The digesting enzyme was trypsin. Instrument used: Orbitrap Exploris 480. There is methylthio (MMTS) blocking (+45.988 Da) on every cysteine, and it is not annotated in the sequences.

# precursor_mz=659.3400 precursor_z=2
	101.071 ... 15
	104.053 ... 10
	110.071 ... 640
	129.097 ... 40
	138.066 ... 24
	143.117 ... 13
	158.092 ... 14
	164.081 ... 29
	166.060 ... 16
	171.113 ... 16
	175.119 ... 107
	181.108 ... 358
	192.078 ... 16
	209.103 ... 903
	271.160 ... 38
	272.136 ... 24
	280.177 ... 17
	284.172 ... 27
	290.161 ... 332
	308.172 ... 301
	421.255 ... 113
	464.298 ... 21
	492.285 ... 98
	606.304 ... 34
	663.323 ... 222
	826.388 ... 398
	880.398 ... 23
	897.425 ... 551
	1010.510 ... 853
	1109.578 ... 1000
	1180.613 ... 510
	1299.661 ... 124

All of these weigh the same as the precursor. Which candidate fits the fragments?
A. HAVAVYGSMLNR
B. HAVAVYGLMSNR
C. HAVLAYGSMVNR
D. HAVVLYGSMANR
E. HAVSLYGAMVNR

The answer is HAVLAYGSMVNR, option C.

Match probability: 99%
Peak labels: 175.12 is y1, 606.30 is y5, 663.32 is y6, 826.39 is y7, 897.43 is y8, 1010.51 is y9, 1109.58 is y10, 1180.61 is y11, 209.10 is b2, 308.17 is b3, 421.26 is b4, 158.09 is y1-NH3, 272.14 is y2-NH3, 880.40 is y8-NH3, 290.16 is b3-H2O, 181.11 is a2, 280.18 is a3, 143.12 is internal AV-CO, 171.11 is internal AV, 104.05 is imm M, 110.07 is imm H